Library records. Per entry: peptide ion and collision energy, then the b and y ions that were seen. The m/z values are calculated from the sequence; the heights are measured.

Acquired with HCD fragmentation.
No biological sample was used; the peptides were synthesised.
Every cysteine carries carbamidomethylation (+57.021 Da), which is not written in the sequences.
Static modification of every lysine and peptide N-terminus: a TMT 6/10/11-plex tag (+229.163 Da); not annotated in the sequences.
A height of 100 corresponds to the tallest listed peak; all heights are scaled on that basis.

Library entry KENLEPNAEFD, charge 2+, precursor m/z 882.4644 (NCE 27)
1) m/z=134.045 y=1 annotation=y(1)
2) m/z=281.113 y=7 annotation=y(2)
3) m/z=536.824 y=41 annotation=b(5)^2+
4) m/z=585.350 y=6 annotation=b(6)^2+
5) m/z=587.428 y=3 annotation=b(1)
6) m/z=642.372 y=27 annotation=b(7)^2+
7) m/z=677.890 y=38 annotation=b(8)^2+
8) m/z=692.289 y=24 annotation=y(6)
9) m/z=716.471 y=3 annotation=b(2)
10) m/z=742.411 y=100 annotation=b(9)^2+
11) m/z=815.946 y=34 annotation=b(10)^2+
12) m/z=821.331 y=1 annotation=y(7)
13) m/z=830.514 y=4 annotation=b(3)
14) m/z=943.598 y=6 annotation=b(4)
15) m/z=1072.640 y=38 annotation=b(5)
16) m/z=1283.736 y=2 annotation=b(7)
17) m/z=1354.773 y=1 annotation=b(8)
18) m/z=1483.816 y=1 annotation=b(9)

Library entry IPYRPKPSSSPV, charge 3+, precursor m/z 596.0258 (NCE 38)
1) m/z=118.086 y=2 annotation=y(1)
2) m/z=215.139 y=100 annotation=y(2)
3) m/z=302.171 y=7 annotation=y(3)
4) m/z=343.254 y=73 annotation=b(1)
5) m/z=380.239 y=16 annotation=b(4)^2+
6) m/z=440.307 y=1 annotation=b(2)
7) m/z=573.288 y=6 annotation=y(6)
8) m/z=592.353 y=2 annotation=y(9)^2+
9) m/z=603.370 y=4 annotation=b(3)
10) m/z=607.395 y=15 annotation=b(6)^2+
11) m/z=655.921 y=3 annotation=b(7)^2+
12) m/z=673.885 y=2 annotation=y(10)^2+
13) m/z=722.411 y=64 annotation=y(11)^2+
14) m/z=742.953 y=7 annotation=b(9)^2+
15) m/z=759.471 y=1 annotation=b(4)
16) m/z=786.469 y=16 annotation=b(10)^2+
17) m/z=1027.599 y=6 annotation=y(8)

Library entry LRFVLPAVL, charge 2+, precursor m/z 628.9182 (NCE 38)
1) m/z=132.102 y=6 annotation=y(1)
2) m/z=231.170 y=19 annotation=y(2)
3) m/z=302.207 y=1 annotation=y(3)
4) m/z=343.254 y=2 annotation=b(1)
5) m/z=373.250 y=8 annotation=b(4)^2+
6) m/z=399.260 y=13 annotation=y(4)
7) m/z=429.792 y=24 annotation=b(5)^2+
8) m/z=478.318 y=61 annotation=b(6)^2+
9) m/z=499.355 y=4 annotation=b(2)
10) m/z=512.344 y=1 annotation=y(5)
11) m/z=513.837 y=100 annotation=b(7)^2+
12) m/z=563.371 y=27 annotation=b(8)^2+
13) m/z=646.424 y=2 annotation=b(3)
14) m/z=745.492 y=9 annotation=b(4)
15) m/z=858.576 y=24 annotation=b(5)
16) m/z=914.582 y=1 annotation=y(8)
17) m/z=955.629 y=2 annotation=b(6)
18) m/z=1026.666 y=35 annotation=b(7)
19) m/z=1125.735 y=3 annotation=b(8)